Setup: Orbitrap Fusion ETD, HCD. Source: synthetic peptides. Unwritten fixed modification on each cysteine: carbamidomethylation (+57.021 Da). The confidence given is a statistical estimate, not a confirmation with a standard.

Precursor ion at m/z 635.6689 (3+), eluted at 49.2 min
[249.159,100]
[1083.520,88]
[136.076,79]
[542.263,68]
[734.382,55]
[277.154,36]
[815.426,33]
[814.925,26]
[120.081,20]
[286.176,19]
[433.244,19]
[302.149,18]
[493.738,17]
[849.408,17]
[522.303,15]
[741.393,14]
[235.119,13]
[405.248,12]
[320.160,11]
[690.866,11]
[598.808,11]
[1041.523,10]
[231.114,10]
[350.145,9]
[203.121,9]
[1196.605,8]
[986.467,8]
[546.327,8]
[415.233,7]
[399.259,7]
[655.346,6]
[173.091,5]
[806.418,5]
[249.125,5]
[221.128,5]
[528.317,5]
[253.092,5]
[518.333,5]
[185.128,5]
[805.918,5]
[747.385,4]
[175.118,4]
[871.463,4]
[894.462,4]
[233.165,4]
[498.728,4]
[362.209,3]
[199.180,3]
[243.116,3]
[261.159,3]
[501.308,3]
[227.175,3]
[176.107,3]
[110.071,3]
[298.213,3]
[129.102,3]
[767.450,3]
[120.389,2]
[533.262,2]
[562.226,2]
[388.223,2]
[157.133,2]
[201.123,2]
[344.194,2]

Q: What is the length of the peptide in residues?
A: 16 residues.

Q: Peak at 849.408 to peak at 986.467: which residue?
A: The gap is 137.059, which matches histidine (H), residue mass 137.059.

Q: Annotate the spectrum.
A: 175.118 is y1+ +R, 522.303 is y4+ +LAY, 734.382 is y6+ +PD, 849.408 is y7+ +D, 986.467 is y8+ +H, 493.738 is y8++, 1083.520 is y9+ +P, 542.263 is y9++, 1196.605 is y10+ +L, 598.808 is y10++, 655.346 is y11++ +L, 690.866 is y12++ +A, 741.393 is y13++ +T, 814.925 is y14++ +F, 871.463 is y15++ +L, 277.154 is b2+ +YL, 533.262 is y9-H2O++, 805.918 is y14-H2O++, 806.418 is y14-NH3++, 249.159 is a2+, 157.133 is int(AL-CO), 173.091 is int(TA), 185.128 is int(AL), 199.180 is int(LL-CO), 221.128 is int(FT-CO), 227.175 is int(LL), 231.114 is int(FT-H2O), 233.165 is int(LF-CO), 235.119 is int(PH), 249.125 is int(FT), 253.092 is int(HD), 261.159 is int(LF), 286.176 is int(TAL), 298.213 is int(ALL), 302.149 is int(FTA-H2O), 320.160 is int(FTA), 344.194 is int(LFT-H2O), 350.145 is int(PHD), 362.209 is int(LFT), 399.259 is int(TALL), 433.244 is int(LFTA), 562.226 is int(PHDPD), 110.071 is immonium H, 120.081 is immonium F, 136.076 is immonium Y, 815.426 is y14++ 13C

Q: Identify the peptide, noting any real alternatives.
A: YLFTALLPHDPDLAYR
Confidence: secure, 99%

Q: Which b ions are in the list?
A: b2.

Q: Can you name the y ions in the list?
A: y1, y4, y6, y7, y8, y9, y10, y11, y12, y13, y14 and y15.

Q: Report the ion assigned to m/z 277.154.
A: The ion at m/z 277.154 is b2+, corresponding to the first 2 residues (YL), charge 1+.